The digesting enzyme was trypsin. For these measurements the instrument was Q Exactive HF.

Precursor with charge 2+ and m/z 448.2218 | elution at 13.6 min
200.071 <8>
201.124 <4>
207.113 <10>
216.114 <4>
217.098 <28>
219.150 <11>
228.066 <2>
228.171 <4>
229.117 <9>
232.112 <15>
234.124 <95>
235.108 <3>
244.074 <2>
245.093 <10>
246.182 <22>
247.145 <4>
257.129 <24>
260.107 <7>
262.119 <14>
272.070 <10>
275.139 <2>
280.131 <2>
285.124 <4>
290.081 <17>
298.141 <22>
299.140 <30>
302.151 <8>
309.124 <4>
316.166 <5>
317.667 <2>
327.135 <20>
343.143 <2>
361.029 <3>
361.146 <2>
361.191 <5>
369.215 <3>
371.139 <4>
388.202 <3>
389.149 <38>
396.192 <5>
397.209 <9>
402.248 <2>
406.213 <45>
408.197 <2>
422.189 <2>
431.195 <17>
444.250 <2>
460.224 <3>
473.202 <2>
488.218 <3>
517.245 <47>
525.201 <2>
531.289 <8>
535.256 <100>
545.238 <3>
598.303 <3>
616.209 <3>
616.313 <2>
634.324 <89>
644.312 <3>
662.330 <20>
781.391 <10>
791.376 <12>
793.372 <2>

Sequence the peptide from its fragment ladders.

The 2+ precursor at m/z 448.2218 corresponds to a neutral mass of 894.429 Da.

Stepping through the y ions from the C-terminus, beginning from water plus a proton (19.018):
y2 246.182: +227.164 = a gap consistent with K + V
y3 406.213: +160.031 = C(+57.02)
y4 535.256: +129.043 = E
y5 634.324: +99.068 = V
y6 781.391: +147.067 = F
Intact peptide (MH+) less the final y ion: 114.05 = N

Beginning at a proton (1.007), read the b ions from the N-terminus:
b2 262.119: +261.112 = a gap consistent with F + N
b3 361.191: +99.072 = V

Sequence with mass gaps: NFVEC[Carbamidomethyl]<gap 227.164>.

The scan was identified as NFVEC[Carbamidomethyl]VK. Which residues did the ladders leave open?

Gap 227.164 -> VK (227.163)
The peptide's calculated mass is 894.427 Da.

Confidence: very strong, 99%
Interpreted peaks: internal-VE-CO = 201.124, internal-FV-CO = 219.150, y2-H2O = 228.171, internal-VE = 229.117, internal-C[Carbamidomethyl]V-CO = 232.112, a2 = 234.124, b2-NH3 = 245.093, y2 = 246.182, internal-FV = 247.145, internal-C[Carbamidomethyl]V = 260.107, b2 = 262.119, internal-EC[Carbamidomethyl]-H2O = 272.070, internal-EC[Carbamidomethyl] = 290.081, y5++ = 317.667, b3 = 361.191, internal-VEC[Carbamidomethyl]-H2O = 371.139, y3-H2O = 388.202, internal-VEC[Carbamidomethyl] = 389.149, y3 = 406.213, b4-NH3 = 473.202, internal-VEC[Carbamidomethyl]V = 488.218, y4-H2O = 517.245, y4 = 535.256, y5-H2O = 616.313, y5 = 634.324, y6 = 781.391